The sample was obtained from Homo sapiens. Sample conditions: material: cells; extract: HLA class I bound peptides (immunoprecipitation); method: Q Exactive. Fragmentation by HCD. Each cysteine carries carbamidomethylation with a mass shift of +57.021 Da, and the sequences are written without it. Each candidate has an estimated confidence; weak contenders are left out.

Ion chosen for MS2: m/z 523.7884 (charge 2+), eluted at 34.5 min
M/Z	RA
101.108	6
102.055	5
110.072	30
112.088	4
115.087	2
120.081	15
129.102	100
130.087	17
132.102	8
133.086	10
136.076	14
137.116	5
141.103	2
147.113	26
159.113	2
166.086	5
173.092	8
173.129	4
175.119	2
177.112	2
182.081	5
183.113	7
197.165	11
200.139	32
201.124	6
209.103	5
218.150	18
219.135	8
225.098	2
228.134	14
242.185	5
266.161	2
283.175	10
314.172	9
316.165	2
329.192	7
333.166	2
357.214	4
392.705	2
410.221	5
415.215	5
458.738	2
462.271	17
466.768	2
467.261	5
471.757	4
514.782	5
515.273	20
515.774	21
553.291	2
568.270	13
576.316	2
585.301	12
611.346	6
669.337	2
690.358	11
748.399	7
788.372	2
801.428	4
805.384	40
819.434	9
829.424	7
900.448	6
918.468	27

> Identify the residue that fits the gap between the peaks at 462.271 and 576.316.
gap=114.045; residue=asparagine (N); residue mass=114.043

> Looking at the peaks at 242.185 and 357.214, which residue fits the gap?
The peaks are 115.029 apart, matching aspartate (D) with residue mass 115.027.

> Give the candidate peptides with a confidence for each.
KIDNNPFAK (0.99)

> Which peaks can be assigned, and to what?
129.102 = y1-H2O, 805.384 = y7, 200.139 = y2-H2O, 918.468 = y8, 147.113 = y1, 515.774 = parent-NH3^2+ isotope, 515.273 = parent-NH3^2+, 218.150 = y2, 462.271 = y4, 130.087 = y1-NH3, 120.081 = immonium F, 568.270 = b5-NH3, 585.301 = b5, 690.358 = y6, 829.424 = b7, 101.108 = a1, 201.124 = y2-NH3, 514.782 = parent-H2O^2+, 415.215 = b7^2+, 242.185 = b2, 357.214 = b3, 801.428 = a7, 316.165 = int(PFA), 576.316 = y5, 333.166 = b6-NH3^2+